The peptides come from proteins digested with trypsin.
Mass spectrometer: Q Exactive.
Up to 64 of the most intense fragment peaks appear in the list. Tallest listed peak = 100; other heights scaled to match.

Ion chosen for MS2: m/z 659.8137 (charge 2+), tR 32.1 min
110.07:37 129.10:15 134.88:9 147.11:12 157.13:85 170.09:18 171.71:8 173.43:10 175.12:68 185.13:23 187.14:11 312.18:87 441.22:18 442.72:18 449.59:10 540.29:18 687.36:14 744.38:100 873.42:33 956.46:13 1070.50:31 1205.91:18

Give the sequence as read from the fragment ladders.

Converting the precursor at m/z 659.8137 (2+) to neutral mass gives 1317.613 Da.

y series from the C-terminal end, starting value H2O + H+ (19.018):
y1 175.12: +156.10 = R
y2 312.18: +137.06 = H
y3 441.22: +129.04 = E
y4 540.29: +99.07 = V
y5 687.36: +147.07 = F
y6 744.38: +57.02 = G
y7 873.42: +129.04 = E
Gap from the last y ion to MH+: 445.20 = an open gap

Result: <gap 445.20>EGFVEHR, incomplete where a mass is shown.

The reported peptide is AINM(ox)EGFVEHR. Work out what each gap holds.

445.20 = AINM(ox) (calculated 445.200)
Calculated mass 1317.614 Da; observed 1317.613 Da.

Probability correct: 99%
Peak annotations: y1 = 175.12; y2 = 312.18; y3 = 441.22; y4 = 540.29; y5 = 687.36; y6 = 744.38; y7 = 873.42; b2 = 185.13; y8-CH4SO = 956.46; y9-CH4SO = 1070.50; a2 = 157.13; immonium H = 110.07